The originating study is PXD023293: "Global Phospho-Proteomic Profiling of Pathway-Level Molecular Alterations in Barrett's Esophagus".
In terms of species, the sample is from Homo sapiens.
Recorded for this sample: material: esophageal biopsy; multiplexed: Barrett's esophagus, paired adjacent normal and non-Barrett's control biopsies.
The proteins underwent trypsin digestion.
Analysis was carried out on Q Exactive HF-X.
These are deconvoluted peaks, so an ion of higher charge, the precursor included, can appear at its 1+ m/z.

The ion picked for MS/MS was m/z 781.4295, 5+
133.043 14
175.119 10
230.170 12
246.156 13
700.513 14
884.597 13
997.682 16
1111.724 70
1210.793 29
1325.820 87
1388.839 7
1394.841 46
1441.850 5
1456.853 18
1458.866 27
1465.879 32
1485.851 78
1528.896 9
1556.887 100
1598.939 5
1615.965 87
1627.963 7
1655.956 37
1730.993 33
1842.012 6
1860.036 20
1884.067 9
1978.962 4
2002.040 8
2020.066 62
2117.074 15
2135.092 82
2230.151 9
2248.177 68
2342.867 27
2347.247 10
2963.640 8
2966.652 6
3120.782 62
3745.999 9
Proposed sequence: (+229.16)-K(+229.16)IPSLNVDC(+57.02)AVLDC(+57.02)EDGVAANK(+229.16)K(+229.16)NEAR
How sure: firm, 99%
Mods: a TMT 6/10/11-plex tag on the N-terminus, a TMT 6/10/11-plex tag on K1, carbamidomethylation on C9, carbamidomethylation on C14, a TMT 6/10/11-plex tag on K22 and a TMT 6/10/11-plex tag on K23 | Theoretical neutral mass: 3902.1165 Da | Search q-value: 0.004 | Species: Homo sapiens
Assigned peaks:
133.043 14 C(cam) immonium
175.119 10 y1+
230.170 12 tag ion
246.156 13 y2+
700.513 14 b2+
884.597 13 b4+
997.682 16 b5+
1111.724 70 b6+
1210.793 29 b7+
1325.820 87 b8+
1388.839 7 y8+
1394.841 46 unassigned
1441.850 5 unassigned
1456.853 18 unassigned
1458.866 27 unassigned
1465.879 32 unassigned
1485.851 78 b9+
1528.896 9 a10+
1556.887 100 b10+
1598.939 5 y11-NH3+
1615.965 87 y11+
1627.963 7 a11+
1655.956 37 b11+
1730.993 33 y12+
1842.012 6 y13-H2O+
1860.036 20 y13+
1884.067 9 b13+
1978.962 4 unassigned
2002.040 8 y14-H2O+
2020.066 62 y14+
2117.074 15 y15-H2O+
2135.092 82 y15+
2230.151 9 y16-H2O+
2248.177 68 y16+
2342.867 27 unassigned
2347.247 10 y17+
2963.640 8 unassigned
2966.652 6 unassigned
3120.782 62 unassigned
3745.999 9 unassigned